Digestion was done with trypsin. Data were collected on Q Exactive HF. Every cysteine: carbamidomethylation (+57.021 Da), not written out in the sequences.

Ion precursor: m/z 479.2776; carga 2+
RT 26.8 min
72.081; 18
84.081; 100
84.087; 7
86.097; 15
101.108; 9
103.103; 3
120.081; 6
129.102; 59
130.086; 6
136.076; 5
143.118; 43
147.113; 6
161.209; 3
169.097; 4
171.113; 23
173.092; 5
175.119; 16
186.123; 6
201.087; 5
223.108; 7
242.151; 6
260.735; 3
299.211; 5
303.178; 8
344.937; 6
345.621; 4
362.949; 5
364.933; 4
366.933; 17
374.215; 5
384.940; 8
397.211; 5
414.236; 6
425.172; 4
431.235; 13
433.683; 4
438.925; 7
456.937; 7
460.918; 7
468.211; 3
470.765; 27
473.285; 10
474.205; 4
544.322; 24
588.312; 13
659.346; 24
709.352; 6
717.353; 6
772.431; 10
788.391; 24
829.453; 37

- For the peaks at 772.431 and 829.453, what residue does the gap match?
  Delta = 57.022; match: glycine (G) (residue mass 57.021).

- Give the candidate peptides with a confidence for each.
  KGIDIQGAR
Match probability: 99%
Competing matches: n/a

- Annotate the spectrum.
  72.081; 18 unknown
84.081; 100 immonium K-NH3
84.087; 7 unknown
86.097; 15 immonium L/I
101.108; 9 a1
103.103; 3 unknown
120.081; 6 unknown
129.102; 59 unknown
130.086; 6 unknown
136.076; 5 unknown
143.118; 43 unknown
147.113; 6 unknown
161.209; 3 unknown
169.097; 4 b2-NH3
171.113; 23 unknown
173.092; 5 unknown
175.119; 16 y1
186.123; 6 b2
201.087; 5 unknown
223.108; 7 unknown
242.151; 6 unknown
260.735; 3 unknown
299.211; 5 b3
303.178; 8 y3
344.937; 6 unknown
345.621; 4 unknown
362.949; 5 unknown
364.933; 4 unknown
366.933; 17 unknown
374.215; 5 unknown
384.940; 8 unknown
397.211; 5 b4-NH3
414.236; 6 b4
425.172; 4 unknown
431.235; 13 y4
433.683; 4 unknown
438.925; 7 unknown
456.937; 7 unknown
460.918; 7 unknown
468.211; 3 unknown
470.765; 27 p-NH3++
473.285; 10 unknown
474.205; 4 unknown
544.322; 24 y5
588.312; 13 unknown
659.346; 24 y6
709.352; 6 unknown
717.353; 6 unknown
772.431; 10 y7
788.391; 24 unknown
829.453; 37 y8
Likely interfering peptide: AVAEDVAQR, charge 2, m/z 479.75; its peaks: 171.113 b2 | 242.151 b3 | 374.215 y3 | 473.285 y4 | 588.312 y5 | 717.353 y6 | 788.391 y7